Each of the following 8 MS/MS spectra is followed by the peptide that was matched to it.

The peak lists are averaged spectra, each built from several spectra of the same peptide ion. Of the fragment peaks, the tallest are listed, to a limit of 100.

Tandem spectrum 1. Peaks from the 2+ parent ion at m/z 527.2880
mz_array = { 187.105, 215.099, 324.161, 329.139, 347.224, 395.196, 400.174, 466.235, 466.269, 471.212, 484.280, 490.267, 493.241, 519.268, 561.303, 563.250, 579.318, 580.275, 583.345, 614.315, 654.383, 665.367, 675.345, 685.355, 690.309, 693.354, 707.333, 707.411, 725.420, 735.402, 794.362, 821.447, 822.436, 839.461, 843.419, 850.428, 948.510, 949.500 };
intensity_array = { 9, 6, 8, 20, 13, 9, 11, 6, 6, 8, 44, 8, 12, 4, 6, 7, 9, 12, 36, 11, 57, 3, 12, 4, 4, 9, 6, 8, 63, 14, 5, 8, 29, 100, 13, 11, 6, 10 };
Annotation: {"y3": 347.224, "y4": 484.280, "y5": 583.345, "y6": 654.383, "y7": 725.420, "y8": 839.461, "b2": 215.099, "b3": 329.139, "b4": 400.174, "b5": 471.212, "b7": 707.333, "b8": 794.362, "y4-18": 466.269, "y7-18": 707.411, "y8-18": 821.447, "y8-17": 822.436, "b7-17": 690.309, "a2": 187.105, "internal VHS": 324.161, "internal AVHS": 395.196}
Possible identities: {"DVNAAVHSIK": "99%"}
Order not fixed by the main ion series: D1-V2, I9-K10

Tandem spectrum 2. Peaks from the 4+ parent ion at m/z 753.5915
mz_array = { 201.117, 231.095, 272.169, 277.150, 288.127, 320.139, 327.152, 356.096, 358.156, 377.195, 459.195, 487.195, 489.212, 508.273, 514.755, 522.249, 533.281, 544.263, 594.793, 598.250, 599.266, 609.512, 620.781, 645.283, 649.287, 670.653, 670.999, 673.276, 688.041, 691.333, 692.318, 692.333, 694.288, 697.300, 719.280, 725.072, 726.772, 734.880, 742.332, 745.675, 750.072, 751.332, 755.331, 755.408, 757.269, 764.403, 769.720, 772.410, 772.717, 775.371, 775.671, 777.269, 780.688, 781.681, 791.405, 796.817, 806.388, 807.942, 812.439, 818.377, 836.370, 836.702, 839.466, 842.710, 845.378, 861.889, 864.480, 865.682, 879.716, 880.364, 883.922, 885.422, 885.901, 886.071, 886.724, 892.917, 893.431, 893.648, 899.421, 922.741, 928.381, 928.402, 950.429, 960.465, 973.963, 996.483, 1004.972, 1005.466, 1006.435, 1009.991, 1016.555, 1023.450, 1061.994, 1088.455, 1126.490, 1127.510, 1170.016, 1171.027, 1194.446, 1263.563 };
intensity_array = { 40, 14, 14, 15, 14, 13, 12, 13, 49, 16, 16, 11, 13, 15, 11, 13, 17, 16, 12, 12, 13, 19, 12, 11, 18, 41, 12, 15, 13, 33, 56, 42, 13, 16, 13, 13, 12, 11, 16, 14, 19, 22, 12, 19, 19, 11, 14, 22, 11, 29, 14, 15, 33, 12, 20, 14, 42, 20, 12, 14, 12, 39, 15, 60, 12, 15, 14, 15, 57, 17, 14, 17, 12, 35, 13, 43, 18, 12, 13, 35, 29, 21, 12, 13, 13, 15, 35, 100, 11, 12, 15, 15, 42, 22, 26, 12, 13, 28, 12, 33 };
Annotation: {"y3": 377.195, "y5": 691.333, "y16^2+": 1004.972, "y17^2+": 1061.994, "y18^2+": 1126.490, "y18^3+": 751.332, "y19^2+": 1170.016, "y22^3+": 928.402, "b3": 358.156, "b4": 487.195, "b5": 673.276, "y6-18": 772.410, "y16-17^2+": 996.483, "a2": 201.117, "a4": 459.195, "a5": 645.283}
Possible identities: {"DLEEWSENPESFHHEQNLVQWTEK": "90%"}
Order not fixed by the main ion series: D1-L2, P9-V19, Q20-W21, T22-K24

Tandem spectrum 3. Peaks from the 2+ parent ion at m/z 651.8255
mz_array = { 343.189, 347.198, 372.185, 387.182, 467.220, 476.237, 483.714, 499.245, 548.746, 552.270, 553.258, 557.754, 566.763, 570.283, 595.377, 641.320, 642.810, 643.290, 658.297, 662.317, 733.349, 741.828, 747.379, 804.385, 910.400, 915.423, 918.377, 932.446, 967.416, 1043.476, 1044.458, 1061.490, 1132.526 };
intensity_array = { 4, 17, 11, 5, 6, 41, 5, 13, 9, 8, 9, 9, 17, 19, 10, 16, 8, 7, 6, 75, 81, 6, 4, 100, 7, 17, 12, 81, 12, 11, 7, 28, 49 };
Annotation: {"y3": 347.198, "y4": 476.237, "y5": 662.317, "y6": 733.349, "y7": 804.385, "y8": 932.446, "y9": 1061.490, "y10": 1132.526, "y10^2+": 566.763, "b5": 499.245, "b6": 570.283, "b7": 641.320, "y8-17": 915.423, "y9-18": 1043.476, "y9-17": 1044.458, "y10-18^2+": 557.754, "b6-18": 552.270, "b6-17": 553.258, "parent-18^2+": 642.810}
Possible identities: {"AVAEQAAWETAR": "99%"}
Order not fixed by the main ion series: A1-V2, T10-R12

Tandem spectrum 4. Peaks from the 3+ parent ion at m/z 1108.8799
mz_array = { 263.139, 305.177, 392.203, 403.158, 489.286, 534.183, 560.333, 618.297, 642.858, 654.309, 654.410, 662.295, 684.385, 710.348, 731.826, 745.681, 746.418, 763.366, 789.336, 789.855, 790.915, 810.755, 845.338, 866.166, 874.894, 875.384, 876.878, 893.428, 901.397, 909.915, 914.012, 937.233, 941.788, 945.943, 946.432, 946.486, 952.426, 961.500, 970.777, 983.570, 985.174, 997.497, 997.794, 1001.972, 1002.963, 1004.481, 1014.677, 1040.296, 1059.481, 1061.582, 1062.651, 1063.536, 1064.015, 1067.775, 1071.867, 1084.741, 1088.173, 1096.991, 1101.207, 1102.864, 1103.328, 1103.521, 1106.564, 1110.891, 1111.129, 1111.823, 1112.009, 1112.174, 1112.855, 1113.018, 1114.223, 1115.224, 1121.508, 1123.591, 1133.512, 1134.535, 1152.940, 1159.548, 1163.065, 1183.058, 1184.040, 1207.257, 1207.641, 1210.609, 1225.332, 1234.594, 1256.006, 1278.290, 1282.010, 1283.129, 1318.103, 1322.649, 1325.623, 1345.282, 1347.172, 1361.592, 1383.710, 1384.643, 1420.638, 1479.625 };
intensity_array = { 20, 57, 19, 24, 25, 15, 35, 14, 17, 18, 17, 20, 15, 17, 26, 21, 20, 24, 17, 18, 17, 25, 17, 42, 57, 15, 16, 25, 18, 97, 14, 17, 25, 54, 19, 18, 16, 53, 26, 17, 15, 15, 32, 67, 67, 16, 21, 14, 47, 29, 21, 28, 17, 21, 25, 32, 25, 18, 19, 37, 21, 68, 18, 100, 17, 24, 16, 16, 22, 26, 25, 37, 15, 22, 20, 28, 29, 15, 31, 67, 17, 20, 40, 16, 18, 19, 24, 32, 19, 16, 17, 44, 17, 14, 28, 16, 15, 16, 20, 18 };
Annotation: {"y3": 305.177, "y5": 489.286, "y6": 560.333, "y7": 746.418, "y9": 961.500, "y11": 1207.641, "y12": 1322.649, "b5": 534.183, "b15^2+": 731.826, "b16^2+": 789.336, "b19^2+": 909.915, "b21^2+": 1001.972, "b22^2+": 1059.481, "parent-18^3+": 1102.864}
Possible identities: {"C[Carbamidomethyl]GGVC[Carbamidomethyl]VGAAIHHTAADGLAALDFVNTWAAIASK": "90%"}
Order not fixed by the main ion series: C1-C5, V6-A15, G17-A19, A20-L21, F23-V24, N25-T26, A29-I30, A31-K33

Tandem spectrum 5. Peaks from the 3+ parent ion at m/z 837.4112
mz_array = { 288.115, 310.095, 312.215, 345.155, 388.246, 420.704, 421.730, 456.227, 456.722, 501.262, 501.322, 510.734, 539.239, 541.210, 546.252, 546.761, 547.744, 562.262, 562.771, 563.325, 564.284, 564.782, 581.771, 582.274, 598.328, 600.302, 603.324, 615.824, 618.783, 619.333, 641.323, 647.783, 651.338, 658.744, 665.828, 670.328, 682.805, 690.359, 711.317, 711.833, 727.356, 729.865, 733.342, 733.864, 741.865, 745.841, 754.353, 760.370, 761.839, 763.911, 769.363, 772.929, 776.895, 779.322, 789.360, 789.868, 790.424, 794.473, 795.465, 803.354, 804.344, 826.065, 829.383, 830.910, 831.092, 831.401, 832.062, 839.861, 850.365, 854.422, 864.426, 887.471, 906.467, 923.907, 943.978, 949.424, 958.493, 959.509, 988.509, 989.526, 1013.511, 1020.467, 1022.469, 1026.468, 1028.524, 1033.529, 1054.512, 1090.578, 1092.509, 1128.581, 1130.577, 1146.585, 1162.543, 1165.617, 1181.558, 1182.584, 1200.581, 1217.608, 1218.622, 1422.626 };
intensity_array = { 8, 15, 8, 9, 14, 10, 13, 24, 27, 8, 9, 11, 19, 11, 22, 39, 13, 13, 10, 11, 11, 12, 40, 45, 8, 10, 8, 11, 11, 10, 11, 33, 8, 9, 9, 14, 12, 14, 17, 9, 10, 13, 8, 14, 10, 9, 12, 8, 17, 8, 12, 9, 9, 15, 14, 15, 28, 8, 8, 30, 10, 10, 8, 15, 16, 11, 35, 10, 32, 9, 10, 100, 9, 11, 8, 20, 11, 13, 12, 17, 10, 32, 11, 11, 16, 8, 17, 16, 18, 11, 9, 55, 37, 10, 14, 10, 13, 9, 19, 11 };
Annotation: {"y4": 388.246, "y8": 790.424, "y9": 887.471, "y10": 988.509, "y12": 1146.585, "y13": 1217.608, "y18^2+": 830.910, "b3": 288.115, "b8": 779.322, "b9": 850.365, "b10": 949.424, "b11": 1020.467, "b11^2+": 510.734, "b12^2+": 546.252, "b13": 1162.543, "b13^2+": 581.771, "b15^2+": 682.805, "b16^2+": 711.317, "b17^2+": 761.839, "y12-18": 1128.581, "y12-18^2+": 564.782, "y13-17": 1200.581, "y13-18^2+": 600.302, "y14-18^2+": 665.828, "b18-18^2+": 803.354, "parent-18^3+": 831.401, "internal AAAM": 345.155, "b13^2+ iso1": 582.274}
Possible identities: {"[Acetyl]-ASSADPHAAVAAAMAGTTPSDSLLGAK": "99%"}
Order not fixed by the main ion series: A1-S3, A4-A8, S20-L23, L24-K27

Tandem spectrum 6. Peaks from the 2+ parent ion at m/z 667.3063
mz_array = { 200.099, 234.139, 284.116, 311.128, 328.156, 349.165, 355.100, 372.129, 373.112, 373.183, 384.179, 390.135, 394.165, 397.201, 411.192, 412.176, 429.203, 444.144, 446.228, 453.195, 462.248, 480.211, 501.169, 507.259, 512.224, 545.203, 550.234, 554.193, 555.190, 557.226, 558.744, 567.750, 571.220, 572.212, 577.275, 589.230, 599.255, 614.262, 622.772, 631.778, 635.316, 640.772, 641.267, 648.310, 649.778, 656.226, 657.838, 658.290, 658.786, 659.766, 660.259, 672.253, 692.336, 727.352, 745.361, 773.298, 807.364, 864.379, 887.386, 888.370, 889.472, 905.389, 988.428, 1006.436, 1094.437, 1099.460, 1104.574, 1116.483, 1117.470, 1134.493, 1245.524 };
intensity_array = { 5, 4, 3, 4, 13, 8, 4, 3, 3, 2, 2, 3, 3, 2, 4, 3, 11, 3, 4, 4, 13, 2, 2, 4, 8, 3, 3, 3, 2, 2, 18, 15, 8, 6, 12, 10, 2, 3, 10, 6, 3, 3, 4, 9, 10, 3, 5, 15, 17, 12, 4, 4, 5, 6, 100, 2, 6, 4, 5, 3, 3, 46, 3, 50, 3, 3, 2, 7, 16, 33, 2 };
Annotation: {"y2": 234.139, "y3": 349.165, "y4": 462.248, "y5": 577.275, "y6": 648.310, "y7": 745.361, "y7^2+": 373.183, "y8": 905.389, "y8^2+": 453.195, "y9": 1006.436, "y10": 1134.493, "y10^2+": 567.750, "y11^2+": 631.778, "b2": 200.099, "b3": 328.156, "b4": 429.203, "b5": 589.230, "y7-18": 727.352, "y8-18": 887.386, "y8-17": 888.370, "y9-18": 988.428, "y10-18": 1116.483, "y10-17": 1117.470, "y10-18^2+": 558.744, "y11-17": 1245.524, "y11-18^2+": 622.772, "b3-17": 311.128, "b4-18": 411.192, "b4-17": 412.176, "b5-18": 571.220, "parent-18^2+": 658.290, "parent-17^2+": 658.786, "internal PAD": 284.116, "internal QTC[Carbamidomethyl]-18": 372.129, "internal QTC[Carbamidomethyl]": 390.135, "internal PADL": 397.201, "internal C[Carbamidomethyl]PAD": 444.144, "internal PADLD": 512.224, "internal PADLDS": 599.255}
Possible identities: {"AQQTC[Carbamidomethyl]PADLDSK": "99%"}
Order not fixed by the main ion series: S11-K12

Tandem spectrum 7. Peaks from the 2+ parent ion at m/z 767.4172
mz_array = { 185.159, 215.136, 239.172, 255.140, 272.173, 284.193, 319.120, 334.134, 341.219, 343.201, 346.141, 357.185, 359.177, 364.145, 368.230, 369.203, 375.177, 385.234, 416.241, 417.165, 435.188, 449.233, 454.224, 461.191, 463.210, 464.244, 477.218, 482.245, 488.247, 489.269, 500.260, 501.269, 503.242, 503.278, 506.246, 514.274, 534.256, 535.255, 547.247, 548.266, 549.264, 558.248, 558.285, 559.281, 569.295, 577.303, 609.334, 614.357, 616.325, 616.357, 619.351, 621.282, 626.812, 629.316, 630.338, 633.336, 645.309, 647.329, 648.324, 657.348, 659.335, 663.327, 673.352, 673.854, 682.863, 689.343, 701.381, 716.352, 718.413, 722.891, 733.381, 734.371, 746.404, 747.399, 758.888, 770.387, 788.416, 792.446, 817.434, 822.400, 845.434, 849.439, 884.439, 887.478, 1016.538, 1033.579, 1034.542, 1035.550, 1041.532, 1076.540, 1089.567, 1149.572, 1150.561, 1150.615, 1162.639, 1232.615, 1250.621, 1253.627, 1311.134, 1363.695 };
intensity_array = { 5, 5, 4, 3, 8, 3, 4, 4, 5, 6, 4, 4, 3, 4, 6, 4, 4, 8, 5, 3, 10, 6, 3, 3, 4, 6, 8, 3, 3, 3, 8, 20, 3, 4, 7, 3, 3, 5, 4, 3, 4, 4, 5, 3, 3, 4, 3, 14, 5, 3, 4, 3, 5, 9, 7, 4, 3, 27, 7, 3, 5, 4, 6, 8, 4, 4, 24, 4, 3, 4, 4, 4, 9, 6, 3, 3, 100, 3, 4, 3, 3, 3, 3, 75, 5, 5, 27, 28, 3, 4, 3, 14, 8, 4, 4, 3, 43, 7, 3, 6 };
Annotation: {"y2": 272.173, "y3": 343.201, "y5": 501.269, "y6": 614.357, "y7": 701.381, "y8": 788.416, "y9": 887.478, "y10": 1034.542, "y11": 1149.572, "y12": 1250.621, "y13": 1363.695, "b3": 284.193, "b4": 385.234, "b5": 500.260, "b6": 647.329, "b7": 746.404, "y2-17": 255.140, "y8-18": 770.387, "y10-18": 1016.538, "y12-18": 1232.615, "y13-18^2+": 673.352, "y13-17^2+": 673.854, "y14-18^2+": 722.891, "b5-18": 482.245, "b6-18": 629.316, "parent-17^2+": 758.888, "internal IT": 215.136, "internal TDF": 364.145, "internal SSLS": 375.177, "internal TDFV": 463.210, "b6 iso1": 648.324, "b7 iso1": 747.399, "y10 iso1": 1035.550, "y11 iso1": 1150.561}
Possible identities: {"AVITDFVSSLSAAPR": "99%"}
Order not fixed by the main ion series: A1-V2, S11-A12, P14-R15

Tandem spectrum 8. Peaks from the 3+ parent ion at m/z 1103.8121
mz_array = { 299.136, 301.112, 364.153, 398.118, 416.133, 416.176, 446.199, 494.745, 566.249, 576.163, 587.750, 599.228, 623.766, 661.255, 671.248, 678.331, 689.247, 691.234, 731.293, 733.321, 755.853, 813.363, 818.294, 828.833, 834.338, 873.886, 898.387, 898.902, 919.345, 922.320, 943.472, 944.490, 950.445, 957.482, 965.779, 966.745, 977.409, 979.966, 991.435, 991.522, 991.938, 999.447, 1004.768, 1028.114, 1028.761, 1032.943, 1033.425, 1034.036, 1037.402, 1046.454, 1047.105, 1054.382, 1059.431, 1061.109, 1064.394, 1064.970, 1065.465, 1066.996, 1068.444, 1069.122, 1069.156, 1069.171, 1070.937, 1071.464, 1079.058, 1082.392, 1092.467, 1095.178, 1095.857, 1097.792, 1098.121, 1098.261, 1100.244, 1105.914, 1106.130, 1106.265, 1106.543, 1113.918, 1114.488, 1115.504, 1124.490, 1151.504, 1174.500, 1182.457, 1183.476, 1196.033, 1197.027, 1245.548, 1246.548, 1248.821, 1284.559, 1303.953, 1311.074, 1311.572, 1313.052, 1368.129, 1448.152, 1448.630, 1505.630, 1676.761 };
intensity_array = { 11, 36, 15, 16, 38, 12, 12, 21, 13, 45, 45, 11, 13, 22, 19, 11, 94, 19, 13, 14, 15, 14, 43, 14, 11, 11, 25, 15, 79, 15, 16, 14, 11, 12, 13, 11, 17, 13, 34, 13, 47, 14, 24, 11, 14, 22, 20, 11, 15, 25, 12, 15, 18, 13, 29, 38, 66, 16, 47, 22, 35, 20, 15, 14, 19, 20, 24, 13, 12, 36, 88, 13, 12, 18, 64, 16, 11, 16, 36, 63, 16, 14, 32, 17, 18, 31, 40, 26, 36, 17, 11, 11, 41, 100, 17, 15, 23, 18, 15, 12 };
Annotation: {"y4": 566.249, "y9": 1174.500, "y9^2+": 587.750, "y10": 1245.548, "y15^2+": 898.387, "y16^2+": 991.435, "y17^2+": 1064.970, "y18^2+": 1114.488, "y19^2+": 1196.033, "y20^2+": 1246.548, "y21^2+": 1311.074, "y26^3+": 1046.454, "y27^3+": 1065.465, "b4": 301.112, "b5": 416.133, "b6": 576.163, "b7": 689.247, "b8": 818.294, "b9": 919.345, "b10": 1082.392, "b18^2+": 1032.943, "b19^2+": 1068.444, "y8-18": 1059.431, "b5-18": 398.118, "b7-18": 671.248, "b10-18": 1064.394, "a7": 661.255, "parent-18^3+": 1097.792, "parent-17^3+": 1098.121, "internal PGQY": 446.199, "y15^2+ iso1": 898.902, "y16^2+ iso1": 991.938, "y21^2+ iso1": 1311.572}
Possible identities: {"DGGADC[Carbamidomethyl]IETYVFWNGHEIAPGQYYFEDR": "90%"}
Order not fixed by the main ion series: G3-A4, N14-I18, P20-Y24, F25-R28

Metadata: The sample was obtained from Zea mays. Fragmentation method: CID.